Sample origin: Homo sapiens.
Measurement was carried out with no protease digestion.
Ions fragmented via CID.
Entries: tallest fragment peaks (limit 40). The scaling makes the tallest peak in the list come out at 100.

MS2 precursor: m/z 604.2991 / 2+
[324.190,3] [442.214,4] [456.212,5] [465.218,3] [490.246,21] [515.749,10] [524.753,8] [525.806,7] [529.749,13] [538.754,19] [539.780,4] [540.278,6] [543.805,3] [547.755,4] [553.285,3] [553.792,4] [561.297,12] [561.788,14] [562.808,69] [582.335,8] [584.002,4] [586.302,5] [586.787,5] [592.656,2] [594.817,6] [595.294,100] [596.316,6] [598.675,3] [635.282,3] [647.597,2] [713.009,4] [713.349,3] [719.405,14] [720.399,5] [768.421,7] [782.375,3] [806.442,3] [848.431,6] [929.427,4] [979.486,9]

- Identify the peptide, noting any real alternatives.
  1. EVMEHRFFL [0.99]

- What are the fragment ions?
  parent-H2O++: 595.294
y7++: 490.246
b8++: 538.754
y5: 719.405
b8-H2O++: 529.749
y7: 979.486
y4: 582.335
y6: 848.431
b7-H2O++: 456.212
y8++: 539.780
b7: 929.427
b7++: 465.218
b6: 782.375

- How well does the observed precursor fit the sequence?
  The calculated m/z comes out at 604.3001, for an error of -1.6 ppm.